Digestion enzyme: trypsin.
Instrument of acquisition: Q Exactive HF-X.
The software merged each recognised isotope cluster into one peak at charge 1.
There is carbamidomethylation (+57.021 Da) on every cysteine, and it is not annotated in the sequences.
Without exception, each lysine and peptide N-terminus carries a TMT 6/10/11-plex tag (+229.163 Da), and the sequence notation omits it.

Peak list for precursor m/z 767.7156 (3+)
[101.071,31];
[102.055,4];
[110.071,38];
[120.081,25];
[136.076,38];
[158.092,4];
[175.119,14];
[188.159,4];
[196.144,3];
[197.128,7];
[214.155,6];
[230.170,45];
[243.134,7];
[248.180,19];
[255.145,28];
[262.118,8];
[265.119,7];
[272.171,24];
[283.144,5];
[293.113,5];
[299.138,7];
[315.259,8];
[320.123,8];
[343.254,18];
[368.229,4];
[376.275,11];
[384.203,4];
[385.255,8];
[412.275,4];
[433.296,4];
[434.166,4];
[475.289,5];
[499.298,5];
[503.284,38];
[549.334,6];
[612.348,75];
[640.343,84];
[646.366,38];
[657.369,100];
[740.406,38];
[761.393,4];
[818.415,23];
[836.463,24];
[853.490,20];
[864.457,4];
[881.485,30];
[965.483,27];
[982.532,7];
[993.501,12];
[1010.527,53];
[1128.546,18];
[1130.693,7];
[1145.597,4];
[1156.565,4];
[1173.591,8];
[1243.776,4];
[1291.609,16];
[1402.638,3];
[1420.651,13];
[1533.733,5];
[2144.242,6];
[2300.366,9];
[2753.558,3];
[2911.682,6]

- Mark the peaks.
  175.12 y1
272.17 y2
385.26 y3
499.30 y4
646.37 y5
761.39 y6
818.42 y7
965.48 y8
1128.55 y9
1291.61 y10
1420.65 y11
1533.73 y12
343.25 b1
503.28 b2
640.34 b3
881.49 b5
1010.53 b6
1173.59 b7
158.09 y1-NH3
255.15 y2-NH3
368.23 y3-NH3
1402.64 y11-H2O
864.46 b5-NH3
993.50 b6-NH3
1156.57 b7-NH3
315.26 a1
475.29 a2
612.35 a3
853.49 a5
982.53 a6
1145.60 a7
243.13 int IE
262.12 int FN
265.12 int EY-CO
293.11 int EY
320.12 int FGD
434.17 int GDFN
101.07 Q immonium
102.06 E immonium
110.07 H immonium
120.08 F immonium
136.08 Y immonium
230.17 whole tag

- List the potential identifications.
  1. ICHQIEYYFGDFNLPR: 99%